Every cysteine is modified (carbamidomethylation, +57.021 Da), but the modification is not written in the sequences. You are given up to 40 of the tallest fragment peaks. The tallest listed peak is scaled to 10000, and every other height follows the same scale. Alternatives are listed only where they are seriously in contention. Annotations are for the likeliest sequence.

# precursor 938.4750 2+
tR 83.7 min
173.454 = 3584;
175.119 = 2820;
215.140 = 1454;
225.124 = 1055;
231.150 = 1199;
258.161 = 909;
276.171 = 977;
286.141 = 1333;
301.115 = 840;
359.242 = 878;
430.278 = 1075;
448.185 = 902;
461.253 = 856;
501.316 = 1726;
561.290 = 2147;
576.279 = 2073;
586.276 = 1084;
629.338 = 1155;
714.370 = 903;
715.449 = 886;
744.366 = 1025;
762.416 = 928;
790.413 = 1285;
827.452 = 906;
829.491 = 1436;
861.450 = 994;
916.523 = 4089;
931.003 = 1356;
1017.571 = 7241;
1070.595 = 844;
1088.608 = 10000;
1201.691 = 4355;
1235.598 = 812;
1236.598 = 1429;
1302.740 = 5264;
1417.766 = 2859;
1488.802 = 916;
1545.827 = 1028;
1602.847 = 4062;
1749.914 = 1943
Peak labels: 215.140 (a2), 225.124 (b2-18), 1235.598 (y10)
Peptide call: ELGLDISQEQIDEMKK
Estimated probability: 0.60
Alternatives: none of these, probability 0.40
Measured neutral mass: 1874.935 Da

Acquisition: Origin (species): Fusobacterium nucleatum subsp. nucleatum ATCC 23726. Sample details: strain: ATCC 23726; material: cells; genome: NZ_CP028109.1. The digesting enzyme was trypsin. Fragmentation was carried out by HCD, with Orbitrap Fusion as the instrument.